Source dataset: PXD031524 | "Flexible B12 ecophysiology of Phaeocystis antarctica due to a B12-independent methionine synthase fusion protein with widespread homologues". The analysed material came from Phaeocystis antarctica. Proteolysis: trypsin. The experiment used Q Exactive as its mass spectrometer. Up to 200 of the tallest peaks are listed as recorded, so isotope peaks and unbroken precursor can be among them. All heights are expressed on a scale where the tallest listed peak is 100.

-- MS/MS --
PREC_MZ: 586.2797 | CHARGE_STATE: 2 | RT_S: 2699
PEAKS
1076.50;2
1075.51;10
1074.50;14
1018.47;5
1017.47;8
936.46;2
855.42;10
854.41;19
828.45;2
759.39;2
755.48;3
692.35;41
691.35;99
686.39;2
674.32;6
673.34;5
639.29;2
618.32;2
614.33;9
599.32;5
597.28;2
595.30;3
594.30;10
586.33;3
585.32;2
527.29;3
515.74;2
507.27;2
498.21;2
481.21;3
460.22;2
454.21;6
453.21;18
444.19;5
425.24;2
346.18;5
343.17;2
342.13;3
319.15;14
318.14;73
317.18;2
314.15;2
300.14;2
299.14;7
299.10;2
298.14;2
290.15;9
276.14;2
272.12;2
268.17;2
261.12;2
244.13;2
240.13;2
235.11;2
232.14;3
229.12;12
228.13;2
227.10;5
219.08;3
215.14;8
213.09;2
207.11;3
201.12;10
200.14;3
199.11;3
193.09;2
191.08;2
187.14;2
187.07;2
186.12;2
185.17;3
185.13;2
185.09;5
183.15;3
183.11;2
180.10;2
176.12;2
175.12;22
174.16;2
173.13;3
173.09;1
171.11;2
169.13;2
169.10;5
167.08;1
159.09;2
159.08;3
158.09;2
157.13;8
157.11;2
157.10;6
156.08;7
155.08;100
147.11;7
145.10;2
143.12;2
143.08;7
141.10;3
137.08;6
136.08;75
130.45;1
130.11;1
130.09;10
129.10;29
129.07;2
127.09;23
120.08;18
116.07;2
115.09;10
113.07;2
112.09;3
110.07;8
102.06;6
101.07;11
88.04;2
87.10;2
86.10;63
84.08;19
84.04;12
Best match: PGYYPSFQGR
Probability correct: 0.99
Calculated mass: 1170.5458 Da | Error: -0.8 ppm | Protein: Chlorophyll a-b binding protein, chloroplastic (PANT1444_LOCUS19389, A0A7S0I1Q4) | Residues whose order the peaks leave open: F7-Q8
Fragment matches:
* 155.08 = b2
* 691.35 = y6
* 136.08 = imm. Y
* 318.14 = b3
* 692.35 = y6 isotope
* 127.09 = a2
* 175.12 = y1
* 854.41 = y7
* 453.21 = a4
* 120.08 = imm. F
* 1074.50 = y9
* 319.15 = b3 isotope
* 84.04 = imm. Q-NH3
* 101.07 = imm. Q
* 594.30 = y5
* 1075.51 = y9 isotope
* 290.15 = a3
* 1017.47 = y8
* 156.08 = b2 isotope
* 137.08 = imm. Y isotope
* 157.10 = int(PS-CO)
* 454.21 = a4 isotope
* 674.32 = y6-NH3
* 673.34 = y6-H2O
* 346.18 = y6++
* 185.09 = int(PS)
* 481.21 = b4
* 207.11 = int(SF-CO)
* 112.09 = imm. R-NH3
* 232.14 = y2
* 595.30 = y5 isotope
* 158.09 = y1-NH3
* 235.11 = int(SF)
* 1076.50 = y9 2nd isotope
* 507.27 = y4
* 343.17 = y3-NH3
* 261.12 = int(YP)
* 157.11 = y1-H2O
* 460.22 = int(PSFQ)
* 276.14 = int(FQ)
* 176.12 = y1 isotope
* 167.08 = int(PS-H2O)